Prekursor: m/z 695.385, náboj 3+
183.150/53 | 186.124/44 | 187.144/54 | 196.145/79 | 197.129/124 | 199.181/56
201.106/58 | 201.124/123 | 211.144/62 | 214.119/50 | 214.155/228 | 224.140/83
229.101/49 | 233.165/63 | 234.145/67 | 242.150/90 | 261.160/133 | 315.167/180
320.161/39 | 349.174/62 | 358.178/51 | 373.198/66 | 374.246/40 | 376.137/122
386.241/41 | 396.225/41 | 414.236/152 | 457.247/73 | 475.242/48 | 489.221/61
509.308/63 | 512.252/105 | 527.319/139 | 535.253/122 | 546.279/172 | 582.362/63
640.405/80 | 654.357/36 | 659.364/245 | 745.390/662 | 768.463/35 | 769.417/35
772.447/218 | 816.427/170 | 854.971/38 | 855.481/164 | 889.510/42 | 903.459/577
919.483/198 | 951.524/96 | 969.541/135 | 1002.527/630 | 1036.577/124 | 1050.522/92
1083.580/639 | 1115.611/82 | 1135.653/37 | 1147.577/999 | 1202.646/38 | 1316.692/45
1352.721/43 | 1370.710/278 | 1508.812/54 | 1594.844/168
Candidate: SLNVLLQNSIVSAPLWDSK
Reliability: 99%
PTMs: none; Formula: C94H154N24O29; Calculated mass: 2083.1314 Da; Source protein: 5'-AMP-activated protein kinase subunit gamma (SNF4, P12904); Organism: Saccharomyces cerevisiae; Precursor neutral mass: 2083.133 Da; Residues the ladder does not order: S1-L2, P14-L15, S18-K19
Explained peaks: b(2) at 201.124, y(2) at 234.145, b(3) at 315.167, y(3) at 349.174, y(6)²⁺ at 373.198, a(4) at 386.241, b(4)-H2O at 396.225, b(4) at 414.236, b(5)-H2O at 509.308, int. PLWD at 512.252, b(5) at 527.319, y(4) at 535.253, b(6) at 640.405, y(6) at 745.390, b(7) at 768.463, y(7) at 816.427, y(8) at 903.459, b(9)-H2O at 951.524, b(9) at 969.541, y(9) at 1002.527, y(10) at 1115.611, y(11) at 1202.646, y(12) at 1316.692

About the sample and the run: Material from Saccharomyces cerevisiae was analysed. Sample details: material: affinity pull-down eluate. Enzyme: trypsin. Measured on Orbitrap Fusion Lumos. Fragment m/z values are singly charged equivalents where a charge could be assigned, and as recorded otherwise.